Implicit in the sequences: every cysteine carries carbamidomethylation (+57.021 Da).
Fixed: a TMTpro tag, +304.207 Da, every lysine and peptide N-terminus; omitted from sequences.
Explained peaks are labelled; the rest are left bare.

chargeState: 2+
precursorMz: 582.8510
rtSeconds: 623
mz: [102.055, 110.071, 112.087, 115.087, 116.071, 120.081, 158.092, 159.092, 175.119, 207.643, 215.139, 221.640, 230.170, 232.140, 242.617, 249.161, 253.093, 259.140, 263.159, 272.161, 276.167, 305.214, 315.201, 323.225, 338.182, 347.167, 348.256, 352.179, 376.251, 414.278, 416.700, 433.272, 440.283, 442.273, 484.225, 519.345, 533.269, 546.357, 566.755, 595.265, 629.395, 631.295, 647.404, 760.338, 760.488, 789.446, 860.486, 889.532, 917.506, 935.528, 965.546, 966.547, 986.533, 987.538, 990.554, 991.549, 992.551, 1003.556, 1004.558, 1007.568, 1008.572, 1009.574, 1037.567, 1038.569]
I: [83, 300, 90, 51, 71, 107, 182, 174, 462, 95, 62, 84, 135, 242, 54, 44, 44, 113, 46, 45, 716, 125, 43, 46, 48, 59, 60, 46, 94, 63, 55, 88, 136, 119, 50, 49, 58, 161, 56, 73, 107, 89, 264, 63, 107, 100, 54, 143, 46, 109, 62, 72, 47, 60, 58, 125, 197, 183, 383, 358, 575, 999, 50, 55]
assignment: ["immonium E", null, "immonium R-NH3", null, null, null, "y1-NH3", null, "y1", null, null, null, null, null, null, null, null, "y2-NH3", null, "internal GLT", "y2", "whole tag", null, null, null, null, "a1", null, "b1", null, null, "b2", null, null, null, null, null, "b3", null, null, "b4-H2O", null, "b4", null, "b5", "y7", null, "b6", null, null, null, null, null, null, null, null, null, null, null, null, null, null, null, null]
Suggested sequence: AGLTLETR
Match probability: 0.99
Alternative assignments: -
Mods: only the fixed ones | Theoretical neutral mass: 1163.6835 Da | Precursor mass error: +3.4 ppm | From protein: Dual serine/threonine and tyrosine protein kinase (Dstyk, Q6XUX1) | Residues: 745-752 | Species: Mus musculus | Residues whose order the peaks leave open: none

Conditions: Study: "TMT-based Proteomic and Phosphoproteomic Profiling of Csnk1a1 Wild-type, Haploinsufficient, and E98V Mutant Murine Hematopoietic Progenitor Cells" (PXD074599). Taxon: Mus musculus. The sample: material: hematopoietic progenitor cells; extract: total proteome; mixed genotypes: Csnk1a1 wild type, heterozygous floxed, haploinsufficient, E98V mutant; fraction: 28. Digestion enzyme: trypsin. Acquisition: HCD on Orbitrap Exploris 480.